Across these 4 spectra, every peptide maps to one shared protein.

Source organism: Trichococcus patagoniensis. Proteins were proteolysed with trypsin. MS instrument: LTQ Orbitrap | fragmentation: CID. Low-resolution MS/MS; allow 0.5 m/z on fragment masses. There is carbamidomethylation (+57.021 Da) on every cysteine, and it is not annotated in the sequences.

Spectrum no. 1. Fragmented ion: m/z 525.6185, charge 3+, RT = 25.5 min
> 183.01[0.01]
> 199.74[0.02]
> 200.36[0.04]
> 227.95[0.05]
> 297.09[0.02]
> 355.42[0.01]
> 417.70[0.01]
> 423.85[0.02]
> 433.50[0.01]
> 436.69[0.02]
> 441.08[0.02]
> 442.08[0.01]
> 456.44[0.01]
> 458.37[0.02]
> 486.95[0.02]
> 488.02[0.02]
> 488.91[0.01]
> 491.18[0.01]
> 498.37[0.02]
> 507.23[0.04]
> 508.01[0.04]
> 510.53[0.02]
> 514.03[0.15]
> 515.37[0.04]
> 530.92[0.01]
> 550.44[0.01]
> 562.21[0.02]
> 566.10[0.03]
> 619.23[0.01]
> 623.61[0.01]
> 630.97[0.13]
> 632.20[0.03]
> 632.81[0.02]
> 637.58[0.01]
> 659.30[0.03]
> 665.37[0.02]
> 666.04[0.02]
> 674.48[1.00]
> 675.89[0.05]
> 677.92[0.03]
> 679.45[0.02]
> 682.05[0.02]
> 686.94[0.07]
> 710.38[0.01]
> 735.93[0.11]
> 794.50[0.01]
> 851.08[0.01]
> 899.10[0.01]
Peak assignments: [(659.30, "y5"), (630.97, "y11²⁺"), (674.48, "y12²⁺ +S"), (227.95, "b2 +NL"), (665.37, "y12-H2O²⁺")]
Top hit: NLSEASVSKIEIER (prob. 0.99)

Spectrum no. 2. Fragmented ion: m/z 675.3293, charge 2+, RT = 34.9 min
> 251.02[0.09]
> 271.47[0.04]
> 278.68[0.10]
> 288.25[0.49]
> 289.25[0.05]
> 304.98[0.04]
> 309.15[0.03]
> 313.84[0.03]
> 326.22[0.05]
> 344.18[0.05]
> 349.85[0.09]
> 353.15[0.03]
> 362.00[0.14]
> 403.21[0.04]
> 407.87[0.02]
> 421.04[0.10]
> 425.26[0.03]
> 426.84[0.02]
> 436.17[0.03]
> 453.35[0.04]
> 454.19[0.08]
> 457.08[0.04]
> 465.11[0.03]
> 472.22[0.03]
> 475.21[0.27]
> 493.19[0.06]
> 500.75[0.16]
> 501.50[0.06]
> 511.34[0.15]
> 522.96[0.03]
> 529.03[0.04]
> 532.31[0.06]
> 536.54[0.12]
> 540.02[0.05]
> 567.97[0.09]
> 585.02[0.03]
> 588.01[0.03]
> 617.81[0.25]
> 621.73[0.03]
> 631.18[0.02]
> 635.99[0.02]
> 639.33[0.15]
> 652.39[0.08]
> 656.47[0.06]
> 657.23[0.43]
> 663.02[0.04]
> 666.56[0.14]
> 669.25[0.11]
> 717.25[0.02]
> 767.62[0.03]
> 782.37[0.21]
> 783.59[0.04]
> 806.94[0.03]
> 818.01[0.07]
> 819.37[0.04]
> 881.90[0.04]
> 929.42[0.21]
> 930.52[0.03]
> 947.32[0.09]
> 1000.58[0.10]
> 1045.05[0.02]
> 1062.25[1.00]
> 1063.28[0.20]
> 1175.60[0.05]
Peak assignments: [(288.25, "y2 +LR"), (403.21, "y3 +D"), (532.31, "y4 +E"), (669.25, "y5 +H"), (782.37, "y6 +L"), (929.42, "y7 +F"), (1000.58, "y8 +A"), (500.75, "y8²⁺"), (536.54, "y9²⁺ +A"), (617.81, "y10²⁺ +Y"), (349.85, "b3 +DYA"), (421.04, "b4 +A"), (567.97, "b5 +F"), (947.32, "b8 +LHE"), (1062.25, "b9 +D"), (1175.60, "b10 +L"), (251.02, "a2"), (930.52, "y7 M+1"), (1063.28, "b9 M+1")]
Top hit: DYAAFLHEDLR (prob. 0.99)

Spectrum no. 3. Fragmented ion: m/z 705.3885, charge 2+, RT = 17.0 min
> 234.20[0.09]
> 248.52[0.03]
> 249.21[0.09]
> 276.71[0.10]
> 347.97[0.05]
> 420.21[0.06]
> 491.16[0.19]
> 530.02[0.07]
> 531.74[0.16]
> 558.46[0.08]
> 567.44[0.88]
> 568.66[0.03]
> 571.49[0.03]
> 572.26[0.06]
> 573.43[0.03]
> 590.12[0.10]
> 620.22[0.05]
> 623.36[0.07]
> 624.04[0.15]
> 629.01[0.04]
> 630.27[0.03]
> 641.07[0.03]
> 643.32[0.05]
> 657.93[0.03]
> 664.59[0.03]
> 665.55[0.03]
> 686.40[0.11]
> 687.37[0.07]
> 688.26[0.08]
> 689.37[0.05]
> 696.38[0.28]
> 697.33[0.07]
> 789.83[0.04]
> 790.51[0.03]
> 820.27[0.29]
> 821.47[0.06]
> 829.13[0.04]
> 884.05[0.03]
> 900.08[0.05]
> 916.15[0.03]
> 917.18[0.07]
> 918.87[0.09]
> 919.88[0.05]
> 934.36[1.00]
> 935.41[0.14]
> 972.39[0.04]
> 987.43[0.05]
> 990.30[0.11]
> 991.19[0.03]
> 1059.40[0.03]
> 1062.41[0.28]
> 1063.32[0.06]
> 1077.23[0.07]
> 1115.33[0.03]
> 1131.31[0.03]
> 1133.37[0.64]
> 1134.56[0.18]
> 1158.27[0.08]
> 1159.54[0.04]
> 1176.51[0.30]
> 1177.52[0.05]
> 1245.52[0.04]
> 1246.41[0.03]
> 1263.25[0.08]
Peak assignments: [(234.20, "y2 +SK"), (420.21, "y4 +SV"), (491.16, "y5 +A"), (620.22, "y6 +E"), (820.27, "y8 +LS"), (934.36, "y9 +N"), (1062.41, "y10 +K"), (531.74, "y10²⁺"), (1133.37, "y11 +A"), (567.44, "y11²⁺"), (624.04, "y12²⁺ +I"), (276.71, "b2 +YI"), (347.97, "b3 +A"), (590.12, "b5 +KN"), (990.30, "b9"), (1077.23, "b10 +S"), (1176.51, "b11 +V"), (916.15, "y9-H2O"), (1115.33, "y11-H2O"), (572.26, "b5-H2O"), (686.40, "b6-NH3"), (972.39, "b9-H2O"), (1059.40, "b10-H2O"), (1159.54, "b11-NH3"), (1245.52, "b12-H2O"), (249.21, "a2"), (696.38, "prec-H2O²⁺"), (573.43, "b5-H2O M+1"), (821.47, "y8 M+1"), (935.41, "y9 M+1"), (991.19, "b9 M+1"), (1063.32, "y10 M+1"), (1134.56, "y11 M+1"), (1177.52, "b11 M+1")]
Top hit: YIAKNLSEASVSK (prob. 0.99)

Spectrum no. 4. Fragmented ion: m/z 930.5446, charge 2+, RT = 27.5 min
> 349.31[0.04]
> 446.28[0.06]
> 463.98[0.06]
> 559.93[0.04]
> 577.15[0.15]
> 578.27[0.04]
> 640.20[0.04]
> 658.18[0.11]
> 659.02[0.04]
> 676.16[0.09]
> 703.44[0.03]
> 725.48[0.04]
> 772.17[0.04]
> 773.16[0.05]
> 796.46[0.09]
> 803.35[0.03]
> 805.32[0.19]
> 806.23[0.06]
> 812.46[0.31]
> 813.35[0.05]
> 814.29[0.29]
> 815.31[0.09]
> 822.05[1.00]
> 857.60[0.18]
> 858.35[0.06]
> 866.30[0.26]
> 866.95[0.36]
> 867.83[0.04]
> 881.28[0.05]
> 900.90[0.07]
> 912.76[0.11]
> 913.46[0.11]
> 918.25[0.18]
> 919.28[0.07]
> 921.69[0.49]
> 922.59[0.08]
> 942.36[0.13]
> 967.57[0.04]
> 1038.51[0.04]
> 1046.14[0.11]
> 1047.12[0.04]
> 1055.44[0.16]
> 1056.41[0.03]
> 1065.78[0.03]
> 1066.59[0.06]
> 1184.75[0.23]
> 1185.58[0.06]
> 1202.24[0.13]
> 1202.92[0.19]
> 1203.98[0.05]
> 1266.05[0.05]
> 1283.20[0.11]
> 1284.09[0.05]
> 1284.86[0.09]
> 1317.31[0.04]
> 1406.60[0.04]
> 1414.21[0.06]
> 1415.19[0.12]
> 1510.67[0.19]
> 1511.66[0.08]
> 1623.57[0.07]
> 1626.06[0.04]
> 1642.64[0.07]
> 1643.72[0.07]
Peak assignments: [(658.18, "y6"), (814.29, "y7 +R"), (942.36, "y8 +K"), (1055.44, "y9 +I"), (1510.67, "y13"), (812.46, "y14²⁺ +I"), (463.98, "b4"), (577.15, "b5 +I"), (676.16, "b6 +V"), (805.32, "b7 +E"), (918.25, "b8 +I"), (1642.64, "b14"), (822.05, "b14²⁺"), (857.60, "b15²⁺ +A"), (640.20, "y6-H2O"), (1038.51, "y9-NH3"), (803.35, "y14-H2O²⁺"), (921.69, "prec-H2O²⁺"), (578.27, "b5 M+1"), (659.02, "y6 M+1"), (806.23, "b7 M+1"), (815.31, "y7 M+1"), (919.28, "b8 M+1"), (1056.41, "y9 M+1"), (1511.66, "y13 M+1"), (1643.72, "b14 M+1")]
Top hit: VHINIVEIKRPDLDAK (prob. 0.99)

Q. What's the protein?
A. Small ribosomal subunit protein uS3 (rpsC, A0A2T5IP89).

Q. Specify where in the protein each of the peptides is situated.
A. DYAAFLHEDLR (27-37), YIAKNLSEASVSK (41-53), NLSEASVSKIEIER (45-58), VHINIVEIKRPDLDAK (98-113).

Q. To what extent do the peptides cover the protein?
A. Coverage 21% (45/218 residues).